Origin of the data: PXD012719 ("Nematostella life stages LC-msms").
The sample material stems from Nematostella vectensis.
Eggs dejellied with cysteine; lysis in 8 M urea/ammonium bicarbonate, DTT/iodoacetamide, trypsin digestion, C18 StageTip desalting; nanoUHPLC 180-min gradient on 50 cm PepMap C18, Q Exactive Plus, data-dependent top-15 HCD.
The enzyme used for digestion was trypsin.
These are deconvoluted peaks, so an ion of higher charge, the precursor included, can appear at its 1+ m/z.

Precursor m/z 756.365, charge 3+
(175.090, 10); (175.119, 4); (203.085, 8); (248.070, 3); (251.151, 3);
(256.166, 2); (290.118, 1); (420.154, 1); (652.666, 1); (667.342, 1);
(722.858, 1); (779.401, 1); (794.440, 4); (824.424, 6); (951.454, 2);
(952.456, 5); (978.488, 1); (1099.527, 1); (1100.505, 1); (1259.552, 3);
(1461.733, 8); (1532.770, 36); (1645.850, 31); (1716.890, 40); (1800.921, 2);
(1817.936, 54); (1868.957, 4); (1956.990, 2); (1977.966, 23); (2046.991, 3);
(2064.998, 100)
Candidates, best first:
1. AMSC(cam)TAIAQMLSTMLYYRR (0.99)
PTMs: carbamidomethylation on C4; Molecular formula: C96H159N27O28S4; Monoisotopic mass: 2266.0731 Da; Backbone bonds with an ion: 9 of 18; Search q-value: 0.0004; From protein: Proteasome subunit beta (NEMVEDRAFT_v1g191787, A7SNR2); Protein positions: 98-116; Precursor neutral mass: 2266.073 Da; Residues whose order the peaks leave open: A1-M2, M10-R18
Explained peaks:
175.12,y1
667.34,y10^2
1461.73,y11
1532.77,y12
1645.85,y13
1716.89,y14
1817.94,y15
1977.97,y16
2065.00,y17
203.09,b2
290.12,b3
722.86,y11-NH3^2
1800.92,y15-NH3
2046.99,y17-H2O
175.09,a2
248.07,internal-SC(cam)
256.17,internal-AIA
420.15,internal-SC(cam)TA